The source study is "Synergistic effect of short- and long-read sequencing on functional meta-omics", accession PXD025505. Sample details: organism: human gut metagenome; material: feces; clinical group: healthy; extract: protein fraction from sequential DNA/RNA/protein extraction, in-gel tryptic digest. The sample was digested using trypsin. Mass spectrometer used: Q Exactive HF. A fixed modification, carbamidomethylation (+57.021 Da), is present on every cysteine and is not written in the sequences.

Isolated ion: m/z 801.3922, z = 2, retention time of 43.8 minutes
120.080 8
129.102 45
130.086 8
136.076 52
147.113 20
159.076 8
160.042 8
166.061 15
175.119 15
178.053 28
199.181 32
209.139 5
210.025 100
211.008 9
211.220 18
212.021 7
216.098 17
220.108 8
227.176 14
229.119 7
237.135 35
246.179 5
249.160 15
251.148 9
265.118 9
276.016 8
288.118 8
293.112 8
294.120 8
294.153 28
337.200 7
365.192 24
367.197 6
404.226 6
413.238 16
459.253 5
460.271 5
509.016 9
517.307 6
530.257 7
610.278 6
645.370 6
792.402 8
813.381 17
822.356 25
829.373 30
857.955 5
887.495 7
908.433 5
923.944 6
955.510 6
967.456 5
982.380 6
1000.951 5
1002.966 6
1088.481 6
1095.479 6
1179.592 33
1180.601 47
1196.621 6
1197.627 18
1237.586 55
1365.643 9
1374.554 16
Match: VHGAPPTEPWYYGK, 0.99
Error: +1.5 ppm; Measured neutral mass: 1600.770 Da; Residues whose order the peaks leave open: V1-H2, P5-E8, P9-W10, Y12-G13
Peak identities:
147.113	y1
367.197	y3
530.257	y4
813.381	y6
1237.586	y10
1365.643	y12
237.135	b2
294.153	b3
365.192	b4
129.102	y1-H2O
130.086	y1-NH3
209.139	a2
136.076	immonium Y